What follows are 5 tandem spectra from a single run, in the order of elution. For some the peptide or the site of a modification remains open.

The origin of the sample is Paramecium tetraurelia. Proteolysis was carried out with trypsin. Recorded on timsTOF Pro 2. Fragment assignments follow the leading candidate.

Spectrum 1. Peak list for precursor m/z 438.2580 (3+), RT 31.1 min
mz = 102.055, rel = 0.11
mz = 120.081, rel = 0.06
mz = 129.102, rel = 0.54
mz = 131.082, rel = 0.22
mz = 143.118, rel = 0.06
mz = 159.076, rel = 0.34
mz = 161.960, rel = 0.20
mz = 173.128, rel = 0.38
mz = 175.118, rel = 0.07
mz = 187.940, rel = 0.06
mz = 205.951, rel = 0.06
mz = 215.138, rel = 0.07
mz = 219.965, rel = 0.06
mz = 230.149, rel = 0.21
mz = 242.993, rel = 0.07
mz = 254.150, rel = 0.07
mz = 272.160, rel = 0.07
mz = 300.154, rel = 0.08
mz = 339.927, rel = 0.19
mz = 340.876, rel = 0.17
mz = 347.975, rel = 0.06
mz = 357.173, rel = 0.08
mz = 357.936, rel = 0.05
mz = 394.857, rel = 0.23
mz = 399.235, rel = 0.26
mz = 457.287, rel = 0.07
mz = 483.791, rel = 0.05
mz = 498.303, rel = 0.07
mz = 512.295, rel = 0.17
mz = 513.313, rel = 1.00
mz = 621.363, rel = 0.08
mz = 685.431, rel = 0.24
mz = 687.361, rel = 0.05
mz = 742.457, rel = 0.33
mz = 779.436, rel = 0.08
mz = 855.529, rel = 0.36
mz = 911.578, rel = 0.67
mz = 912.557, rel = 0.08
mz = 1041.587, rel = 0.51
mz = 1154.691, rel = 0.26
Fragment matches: no assignments
Sequence: no reliable match

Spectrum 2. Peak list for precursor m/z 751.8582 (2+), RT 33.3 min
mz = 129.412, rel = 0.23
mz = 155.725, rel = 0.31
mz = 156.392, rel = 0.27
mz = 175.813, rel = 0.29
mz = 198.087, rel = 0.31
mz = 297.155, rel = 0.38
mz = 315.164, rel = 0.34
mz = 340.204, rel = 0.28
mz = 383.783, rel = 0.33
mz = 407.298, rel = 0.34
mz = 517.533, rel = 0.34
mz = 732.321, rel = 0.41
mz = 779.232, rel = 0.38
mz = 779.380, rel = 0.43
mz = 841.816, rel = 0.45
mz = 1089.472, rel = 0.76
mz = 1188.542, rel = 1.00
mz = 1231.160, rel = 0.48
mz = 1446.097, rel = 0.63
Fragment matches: 732.32 y(6) | 1089.47 y(9) +ELD | 1188.54 y(10) +V | 315.16 b(3) +NTV | 198.09 b(2)-H2O | 297.16 b(3)-H2O
Sequence: NTVVELDGD[Carbamidomethyl]EQAR
Match confidence: speculative
Not ruled out: NTVVELDGDE[Carbamidomethyl]QAR - speculative

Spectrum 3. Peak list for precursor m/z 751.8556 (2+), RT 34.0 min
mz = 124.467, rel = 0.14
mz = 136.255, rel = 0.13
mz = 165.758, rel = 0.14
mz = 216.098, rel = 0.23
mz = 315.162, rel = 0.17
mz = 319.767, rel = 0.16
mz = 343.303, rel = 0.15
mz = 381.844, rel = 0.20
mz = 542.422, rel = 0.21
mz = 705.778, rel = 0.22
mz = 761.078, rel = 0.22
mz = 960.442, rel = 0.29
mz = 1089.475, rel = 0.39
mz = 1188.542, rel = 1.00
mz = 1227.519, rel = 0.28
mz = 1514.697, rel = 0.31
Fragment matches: 960.44 y(8) | 1089.48 y(9) +E | 1188.54 y(10) +V | 216.10 b(2) +NT | 315.16 b(3) +V
Sequence: NTVVELD[Carbamidomethyl]GDEQAR
Match confidence: speculative
Not ruled out: NTVVELDGD[Carbamidomethyl]EQAR - speculative; NTVVELDGDE[Carbamidomethyl]QAR - speculative

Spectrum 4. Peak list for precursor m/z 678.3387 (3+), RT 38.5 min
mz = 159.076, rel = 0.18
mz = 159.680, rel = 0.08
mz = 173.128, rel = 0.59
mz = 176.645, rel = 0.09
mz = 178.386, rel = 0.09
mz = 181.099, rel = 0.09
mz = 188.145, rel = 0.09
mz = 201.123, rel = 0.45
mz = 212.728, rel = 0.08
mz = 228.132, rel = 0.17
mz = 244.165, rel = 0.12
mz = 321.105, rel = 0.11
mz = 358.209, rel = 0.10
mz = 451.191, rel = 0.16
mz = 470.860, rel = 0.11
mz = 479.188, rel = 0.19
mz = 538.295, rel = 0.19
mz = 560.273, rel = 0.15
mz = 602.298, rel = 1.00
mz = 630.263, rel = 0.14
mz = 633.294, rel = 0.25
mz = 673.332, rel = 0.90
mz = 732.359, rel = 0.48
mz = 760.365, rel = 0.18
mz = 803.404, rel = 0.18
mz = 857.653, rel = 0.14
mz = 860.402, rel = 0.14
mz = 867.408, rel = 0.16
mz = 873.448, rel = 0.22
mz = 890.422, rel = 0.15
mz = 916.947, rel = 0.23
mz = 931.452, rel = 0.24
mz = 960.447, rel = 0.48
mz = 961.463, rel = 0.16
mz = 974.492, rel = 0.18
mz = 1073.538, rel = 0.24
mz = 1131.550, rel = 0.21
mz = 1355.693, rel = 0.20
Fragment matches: 244.17 y(2) +PK | 358.21 y(3) +N | 602.30 y(5) +PM[Oxidation] | 673.33 y(6) +A | 960.45 y(8) +TE[Carbamidomethyl] | 1073.54 y(9) +L | 916.95 y(16)²⁺ | 201.12 b(2) +VT | 538.30 y(5)-CH4SO | 173.13 a(2) | 479.19 int. PEDH
Sequence: VTPEDHPALLTE[Carbamidomethyl]APM[Oxidation]NPK
Match confidence: tentative
Not ruled out: -

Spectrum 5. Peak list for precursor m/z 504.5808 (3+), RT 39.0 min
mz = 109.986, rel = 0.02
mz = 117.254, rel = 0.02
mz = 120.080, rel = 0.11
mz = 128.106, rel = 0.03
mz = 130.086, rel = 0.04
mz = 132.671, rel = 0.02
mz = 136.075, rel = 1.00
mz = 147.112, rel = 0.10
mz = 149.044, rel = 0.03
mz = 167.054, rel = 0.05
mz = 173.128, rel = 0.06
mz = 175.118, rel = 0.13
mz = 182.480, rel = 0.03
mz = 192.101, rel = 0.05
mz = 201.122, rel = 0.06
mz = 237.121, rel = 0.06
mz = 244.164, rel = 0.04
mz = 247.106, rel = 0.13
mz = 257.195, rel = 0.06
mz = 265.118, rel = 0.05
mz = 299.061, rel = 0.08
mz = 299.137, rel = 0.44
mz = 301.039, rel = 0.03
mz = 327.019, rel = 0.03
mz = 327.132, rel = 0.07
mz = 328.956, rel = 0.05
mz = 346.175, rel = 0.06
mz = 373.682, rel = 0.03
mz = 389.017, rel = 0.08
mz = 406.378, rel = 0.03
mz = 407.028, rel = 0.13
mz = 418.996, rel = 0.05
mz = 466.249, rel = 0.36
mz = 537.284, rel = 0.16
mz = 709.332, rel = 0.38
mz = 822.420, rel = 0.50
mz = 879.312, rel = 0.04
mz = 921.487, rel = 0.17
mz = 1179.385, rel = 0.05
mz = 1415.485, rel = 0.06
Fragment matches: 175.12 y(1) +R | 466.25 y(4) +PGH | 537.28 y(5) +A | 709.33 y(6) +D[Carbamidomethyl] | 822.42 y(7) +I | 921.49 y(8) +V | 327.13 b(2) +YY | 299.14 a(2) | 173.13 int. TV-CO | 201.12 int. TV | 237.12 int. YT-CO | 247.11 int. YT-H2O | 265.12 int. YT | 136.08 imm. Y
Sequence: YYYTVID[Carbamidomethyl]APGHR
Match confidence: good
Not ruled out: -
Elemental formula: C70H98N18O20